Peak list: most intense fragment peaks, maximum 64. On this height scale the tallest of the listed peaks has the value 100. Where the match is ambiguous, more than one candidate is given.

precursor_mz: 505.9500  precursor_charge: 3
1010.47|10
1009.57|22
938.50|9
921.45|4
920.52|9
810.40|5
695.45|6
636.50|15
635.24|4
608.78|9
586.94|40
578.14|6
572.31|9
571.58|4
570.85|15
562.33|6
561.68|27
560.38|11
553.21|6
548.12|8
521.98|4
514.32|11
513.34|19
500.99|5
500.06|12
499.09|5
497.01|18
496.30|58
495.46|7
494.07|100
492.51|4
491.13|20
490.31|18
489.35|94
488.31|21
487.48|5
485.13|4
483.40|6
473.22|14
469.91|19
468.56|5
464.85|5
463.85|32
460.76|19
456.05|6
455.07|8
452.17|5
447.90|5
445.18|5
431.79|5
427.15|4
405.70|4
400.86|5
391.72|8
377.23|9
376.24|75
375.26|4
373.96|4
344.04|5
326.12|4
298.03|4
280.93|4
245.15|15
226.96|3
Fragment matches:
245.15  b2 or y2++
326.12  b3-H2O
344.04  b3
376.24  y1
377.23  y1 iso1
463.85  y6++
469.91  b8-H2O++
473.22  b4-H2O
489.35  y2
490.31  y2 iso1
491.13  b4
500.06  p-H2O+++
513.34  y7++
560.38  y3
561.68  b10-H2O++
570.85  b10++
572.31  b5-H2O
586.94  y8++
636.50  y9++
Leading candidate: EDVFVHQTAIK[TMT6plex]
P(correct): 0.99
Modified residues: a TMT 6/10/11-plex tag on K11; Chemical formula: C66[13C]4H111N16[15N]O20; Theoretical neutral mass: 1514.8296 Da; Precursor mass error: -0.9 ppm; Bond coverage: 7 of 10; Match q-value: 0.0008; Precursor neutral mass: 1514.828 Da; Residues the ladder does not order: E1-D2, H6-T8

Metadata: The material is from Homo sapiens. Live SH-SY5Y cells treated with probe (5 µM) ± competitor (25 µM) 30 min; lysis, CuAAC click to biotin-azide, MeOH/CHCl3 precipitation, reduction/alkylation, streptavidin enrichment, on-bead trypsin digestion, TMT labelling, fractionation; Orbitrap Fusion Lumos. The digest was prepared with trypsin. MS2 spectra: CID, acquired on Orbitrap Fusion Lumos. Fragments were measured at unit resolution, so match them within 0.5 m/z.